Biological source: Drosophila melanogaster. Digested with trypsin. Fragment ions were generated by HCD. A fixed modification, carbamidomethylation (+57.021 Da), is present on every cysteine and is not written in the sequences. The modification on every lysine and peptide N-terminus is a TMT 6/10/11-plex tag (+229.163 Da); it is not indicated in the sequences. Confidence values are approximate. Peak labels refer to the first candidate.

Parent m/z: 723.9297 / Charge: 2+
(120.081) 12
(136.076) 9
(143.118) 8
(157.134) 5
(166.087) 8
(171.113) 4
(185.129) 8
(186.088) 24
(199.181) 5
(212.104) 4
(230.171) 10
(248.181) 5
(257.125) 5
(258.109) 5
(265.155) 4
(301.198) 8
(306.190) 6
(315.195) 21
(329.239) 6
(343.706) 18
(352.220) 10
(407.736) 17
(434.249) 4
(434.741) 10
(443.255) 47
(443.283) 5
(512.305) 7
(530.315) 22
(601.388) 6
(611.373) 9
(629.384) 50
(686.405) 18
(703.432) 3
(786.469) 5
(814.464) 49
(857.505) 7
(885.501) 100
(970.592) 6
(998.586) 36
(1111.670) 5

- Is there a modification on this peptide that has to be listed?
  Negative.

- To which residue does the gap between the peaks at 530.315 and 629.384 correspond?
  The spacing of 99.069 matches valine (V), whose residue mass is 99.068.

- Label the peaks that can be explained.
  y1 +F at 166.09; y2 +V at 265.16; b1 +V at 329.24; b2 +N at 443.28; b3 +S at 530.32; b4 +V at 629.38; b5 +G at 686.41; b6 +Q at 814.46; b7 +A at 885.50; b8 +L at 998.59; b9 +L at 1111.67; b3-18 at 512.31; b4-18 at 611.37; a4 at 601.39; a6 at 786.47; a7 at 857.51; a8 at 970.59; AV-28 internal at 143.12; AL-28 internal at 157.13; AV internal at 171.11; AL internal at 185.13; GQ internal at 186.09; GQA internal at 257.13; immonium F at 120.08; cleaved tag at 230.17

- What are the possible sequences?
  VNSVGQALLAVF
Probability correct: 99%

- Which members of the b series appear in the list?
  b1, b2, b3, b4, b5, b6, b7, b8 and b9.